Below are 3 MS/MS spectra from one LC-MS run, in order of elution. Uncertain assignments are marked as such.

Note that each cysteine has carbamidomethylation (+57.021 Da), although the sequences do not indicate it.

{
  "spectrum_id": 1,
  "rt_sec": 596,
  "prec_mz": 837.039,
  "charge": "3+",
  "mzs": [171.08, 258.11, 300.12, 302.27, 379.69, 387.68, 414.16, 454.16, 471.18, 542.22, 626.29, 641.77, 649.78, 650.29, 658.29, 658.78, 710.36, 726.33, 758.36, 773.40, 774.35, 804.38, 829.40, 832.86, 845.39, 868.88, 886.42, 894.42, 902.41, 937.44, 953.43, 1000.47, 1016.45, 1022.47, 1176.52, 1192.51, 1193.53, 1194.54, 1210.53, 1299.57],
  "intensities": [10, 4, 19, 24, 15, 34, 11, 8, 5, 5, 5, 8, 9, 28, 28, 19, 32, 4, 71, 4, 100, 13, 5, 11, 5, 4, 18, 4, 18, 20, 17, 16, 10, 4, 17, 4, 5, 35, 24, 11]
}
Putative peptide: GDAGP[+15.9949]AGPKGEP[+15.9949]GSP[+15.9949]GENGAP[+15.9949]GQMGPR, outside chance, 15% or GDAGP[+15.9949]AGPKGEP[+15.9949]GSPGENGAP[+15.9949]GQM[+15.9949]GPR, outside chance, 10%
Assigned peaks (first sequence):
| m/z | ion |
|---|---|
| 758.36 | y7 |
| 650.29 | y13++ |
| 1210.53 | b14 |
| 300.12 | internal-GEP[+15.9949] |
| 886.42 | y9 |
| 953.43 | b11 |
| 1000.47 | y10 |
| 379.69 | y7++ |
| 1299.57 | y13 |
| 414.16 | b5 |
| 1016.45 | b23-H2O++ |
| 641.77 | y13-NH3++ |
| 471.18 | internal-P[+15.9949]GENG |
| 829.40 | y8 |
| 542.22 | b7 |
| 258.11 | internal-P[+15.9949]GS |
| 1192.51 | b14-H2O |

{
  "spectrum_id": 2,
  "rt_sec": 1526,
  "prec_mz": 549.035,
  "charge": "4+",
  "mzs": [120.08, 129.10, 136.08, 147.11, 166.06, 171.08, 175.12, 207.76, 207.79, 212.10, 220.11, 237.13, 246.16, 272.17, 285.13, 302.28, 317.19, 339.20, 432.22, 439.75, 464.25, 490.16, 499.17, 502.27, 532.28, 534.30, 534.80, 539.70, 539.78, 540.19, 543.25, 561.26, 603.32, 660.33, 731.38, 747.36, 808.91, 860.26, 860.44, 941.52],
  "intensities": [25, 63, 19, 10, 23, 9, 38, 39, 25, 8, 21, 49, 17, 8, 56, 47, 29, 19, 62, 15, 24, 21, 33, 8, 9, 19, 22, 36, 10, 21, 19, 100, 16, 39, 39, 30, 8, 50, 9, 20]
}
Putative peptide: FHYKTDQGIKNLSVEDAAR at M+1, secure, 99%
PTMs: none
Assigned peaks:
| m/z | ion |
|---|---|
| 561.26 | y5 |
| 432.22 | y4 |
| 285.13 | b2 |
| 660.33 | y6 |
| 175.12 | y1 |
| 747.36 | y7 |
| 317.19 | y3 |
| 120.08 | imm F |
| 136.08 | imm Y |
| 543.25 | y5-H2O |
| 246.16 | y2 |
| 808.91 | y15++ |

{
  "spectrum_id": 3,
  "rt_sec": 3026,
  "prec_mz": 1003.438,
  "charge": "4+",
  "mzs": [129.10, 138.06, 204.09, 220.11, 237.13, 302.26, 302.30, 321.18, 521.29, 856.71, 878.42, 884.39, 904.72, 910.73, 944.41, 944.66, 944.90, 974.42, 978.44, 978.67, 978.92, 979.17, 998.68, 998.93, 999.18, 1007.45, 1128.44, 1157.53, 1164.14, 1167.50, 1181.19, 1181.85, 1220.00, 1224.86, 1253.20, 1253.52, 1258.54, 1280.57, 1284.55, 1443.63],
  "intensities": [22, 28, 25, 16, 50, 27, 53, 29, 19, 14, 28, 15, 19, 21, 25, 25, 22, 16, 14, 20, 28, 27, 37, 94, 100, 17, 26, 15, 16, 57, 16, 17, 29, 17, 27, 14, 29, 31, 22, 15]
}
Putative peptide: VHTECCHGDLLECADDR[+0.9840]ADLAKYICENQDSISSK, outside chance, 20% or VHTECCHGDLLECADDRADLAKYICENQDSISSK at M+1, outside chance, 5%
Assigned peaks (first sequence):
| m/z | ion |
|---|---|
| 999.18 | p-NH3++++ |
| 998.93 | p-H2O++++ |
| 1167.50 | y10 |
| 237.13 | b2 |
| 1280.57 | y11 |
| 321.18 | y3 |
| 978.92 | y33++++ isotope |
| 878.42 | y8 |
| 979.17 | y33++++ 2nd isotope |
| 1128.44 | b19++ |
| 129.10 | y1-H2O |
| 1284.55 | b22++ |
| 978.67 | y33++++ |
| 521.29 | y5 |
| 1007.45 | y9 |
| 1164.14 | b29+++ |
| 1443.63 | y12 |
| 856.71 | b22+++ |

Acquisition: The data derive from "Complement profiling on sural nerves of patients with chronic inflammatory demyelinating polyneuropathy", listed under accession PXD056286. Biological source: Homo sapiens. Digested with trypsin. Instrument and fragmentation method: Q Exactive HF, HCD.